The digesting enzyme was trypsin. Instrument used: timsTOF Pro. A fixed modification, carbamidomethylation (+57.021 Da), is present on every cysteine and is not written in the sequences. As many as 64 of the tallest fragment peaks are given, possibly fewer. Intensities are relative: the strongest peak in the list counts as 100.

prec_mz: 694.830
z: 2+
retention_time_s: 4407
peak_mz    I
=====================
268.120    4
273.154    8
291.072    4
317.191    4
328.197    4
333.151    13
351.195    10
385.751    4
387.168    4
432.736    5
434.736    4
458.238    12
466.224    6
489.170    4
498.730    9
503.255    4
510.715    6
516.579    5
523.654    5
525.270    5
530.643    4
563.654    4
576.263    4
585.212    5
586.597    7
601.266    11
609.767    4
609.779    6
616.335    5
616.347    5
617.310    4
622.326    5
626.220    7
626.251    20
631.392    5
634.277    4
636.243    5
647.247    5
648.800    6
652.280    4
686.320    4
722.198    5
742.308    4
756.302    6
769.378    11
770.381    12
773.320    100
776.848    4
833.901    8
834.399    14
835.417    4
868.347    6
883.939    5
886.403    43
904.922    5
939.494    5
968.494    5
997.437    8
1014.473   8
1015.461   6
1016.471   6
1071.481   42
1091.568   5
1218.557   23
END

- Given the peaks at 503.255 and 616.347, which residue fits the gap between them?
  The step is 113.092; leucine or isoleucine (L/I) has residue mass 113.084 and matches it.

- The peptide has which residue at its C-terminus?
  The residue is lysine (K).

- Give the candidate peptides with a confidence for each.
  GLFGQLFCDFGK
Certainty: 0.99

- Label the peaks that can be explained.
  m/z 333.151: internal FGQ
m/z 351.195: y3
m/z 387.168: y6(2+)
m/z 466.224: y4
m/z 498.730: y8-H2O(2+)
m/z 503.255: b5
m/z 601.266: y10-NH3(2+)
m/z 609.779: y10(2+)
m/z 616.347: b6
m/z 626.251: y5
m/z 686.320: parent-NH3(2+)
m/z 756.302: y6-NH3
m/z 773.320: y6
m/z 886.403: y7
m/z 997.437: y8-NH3
m/z 1014.473: y8
m/z 1071.481: y9
m/z 1218.557: y10

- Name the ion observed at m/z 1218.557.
  The peak at m/z 1218.557 is y10: the last 10 residues (FGQLFCDFGK), charge 1+.

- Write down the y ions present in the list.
  y3, y4, y5, y6, y7, y8, y9 and y10.

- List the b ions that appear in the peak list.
  b5 and b6.

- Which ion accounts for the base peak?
  mz=773.320; ion=y6; description=the last 6 residues (FCDFGK), charge 1+